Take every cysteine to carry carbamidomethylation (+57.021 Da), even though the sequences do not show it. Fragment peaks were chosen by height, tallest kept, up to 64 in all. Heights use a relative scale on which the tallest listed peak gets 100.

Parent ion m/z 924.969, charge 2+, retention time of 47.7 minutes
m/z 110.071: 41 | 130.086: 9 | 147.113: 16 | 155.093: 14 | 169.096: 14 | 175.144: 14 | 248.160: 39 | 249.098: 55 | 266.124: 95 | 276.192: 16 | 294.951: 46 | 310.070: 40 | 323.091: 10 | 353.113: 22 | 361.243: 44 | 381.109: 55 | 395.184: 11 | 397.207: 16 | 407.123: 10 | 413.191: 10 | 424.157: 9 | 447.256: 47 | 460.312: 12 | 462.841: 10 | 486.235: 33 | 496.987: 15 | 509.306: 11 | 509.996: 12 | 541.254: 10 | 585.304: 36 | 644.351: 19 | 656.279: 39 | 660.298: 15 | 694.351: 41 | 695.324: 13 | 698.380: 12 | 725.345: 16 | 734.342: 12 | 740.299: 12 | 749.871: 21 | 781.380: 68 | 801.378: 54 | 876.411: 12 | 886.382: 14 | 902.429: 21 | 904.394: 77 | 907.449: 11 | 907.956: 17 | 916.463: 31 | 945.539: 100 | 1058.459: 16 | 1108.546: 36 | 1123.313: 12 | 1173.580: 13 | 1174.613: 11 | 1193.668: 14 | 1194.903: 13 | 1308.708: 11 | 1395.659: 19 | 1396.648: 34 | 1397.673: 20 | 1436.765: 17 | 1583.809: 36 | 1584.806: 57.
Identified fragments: 110.07 [imm(H)], 130.09 [y1-NH3], 147.11 [y1], 248.16 [y2], 249.10 [b2-NH3], 266.12 [b2], 361.24 [y3], 395.18 [b3-H2O], 413.19 [b3], 460.31 [y4], 486.24 [int. PGPYA], 541.25 [b4], 585.30 [int. PGPYAV], 656.28 [b5], 695.32 [b12++], 740.30 [b6-NH3], 801.38 [b14++], 886.38 [b7-H2O], 904.39 [b7], 916.46 [prec-NH3++], 945.54 [y9], 1058.46 [b9], 1193.67 [y11], 1583.81 [y14], 1584.81 [y14 M+1]
Top hit: HQFQDTFPGPYAVLTK 99%
Modifications: none
Matched intensity: 52%
Cleavages seen: 10 of 15
Protein match: H2.0-like homeobox protein (HLX, Q14774)
Location: 250-265
Precursor neutral mass: 1847.923 Da
Order not fixed by the main ion series: H1-Q2, T6-F7, P8-G9, P10-A12

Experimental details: Sample organism: Homo sapiens. Spectra were acquired by HCD fragmentation.